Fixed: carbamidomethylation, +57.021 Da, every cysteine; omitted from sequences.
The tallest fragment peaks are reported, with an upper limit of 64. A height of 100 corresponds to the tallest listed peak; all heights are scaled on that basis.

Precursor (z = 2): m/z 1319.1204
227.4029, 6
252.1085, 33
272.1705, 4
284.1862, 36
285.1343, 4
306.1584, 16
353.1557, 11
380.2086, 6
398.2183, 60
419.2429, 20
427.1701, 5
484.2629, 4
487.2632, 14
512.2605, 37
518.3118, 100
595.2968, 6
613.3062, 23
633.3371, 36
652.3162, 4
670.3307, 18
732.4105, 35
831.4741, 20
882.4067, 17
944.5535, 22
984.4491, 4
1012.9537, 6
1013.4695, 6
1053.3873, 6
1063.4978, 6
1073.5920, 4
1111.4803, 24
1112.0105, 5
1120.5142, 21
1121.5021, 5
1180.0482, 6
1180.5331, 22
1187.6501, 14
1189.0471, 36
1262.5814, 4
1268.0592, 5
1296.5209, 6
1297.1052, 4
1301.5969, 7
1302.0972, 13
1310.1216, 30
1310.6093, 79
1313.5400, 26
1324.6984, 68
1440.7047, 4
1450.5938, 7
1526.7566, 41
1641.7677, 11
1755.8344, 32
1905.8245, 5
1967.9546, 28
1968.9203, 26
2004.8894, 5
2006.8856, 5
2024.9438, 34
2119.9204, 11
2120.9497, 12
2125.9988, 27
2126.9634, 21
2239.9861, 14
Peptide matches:
#1 IFHNTGPDNDSDHNELVVDVLMR - 99%
PTMs: none; Chemical formula: C112H173N33O39S; Intensity explained: 83%; Bond coverage: 19 of 22
Fragment ions: internal-HN (252.1085), internal-FH (285.1343), y2 (306.1584), internal-HNT (353.1557), b3-H2O (380.2086), b3 (398.2183), y3 (419.2429), a4 (484.2629), b4 (512.2605), y4 (518.3118), b5-H2O (595.2968), b5 (613.3062), y5 (633.3371), b6-H2O (652.3162), b6 (670.3307), y6 (732.4105), y7 (831.4741), b8 (882.4067), y8 (944.5535), y17(2+) (984.4491), y18(2+) (1012.9537), y19(2+) (1063.4978), y9 (1073.5920), b10 (1111.4803), y20-NH3(2+) (1112.0105), y20(2+) (1120.5142), y21-H2O(2+) (1180.0482), y21-NH3(2+) (1180.5331), y10 (1187.6501), y21(2+) (1189.0471), y22(2+) (1262.5814), b12-NH3 (1296.5209), precursor-H2O(2+) (1310.1216), precursor-NH3(2+) (1310.6093), b12 (1313.5400), y11 (1324.6984), b13 (1450.5938), y13 (1526.7566), y14 (1641.7677), y15 (1755.8344), b17 (1905.8245), b18 (2004.8894), y18-H2O (2006.8856), y18 (2024.9438), b19 (2119.9204), y19 (2125.9988), y20 (2239.9861)

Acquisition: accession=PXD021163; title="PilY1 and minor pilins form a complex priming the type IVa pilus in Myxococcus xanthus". The sample was obtained from Myxococcus xanthus DK 1622. The sample: strain: DK1622 derivative. Proteolysis was carried out with trypsin. The instrument in this experiment was Q Exactive.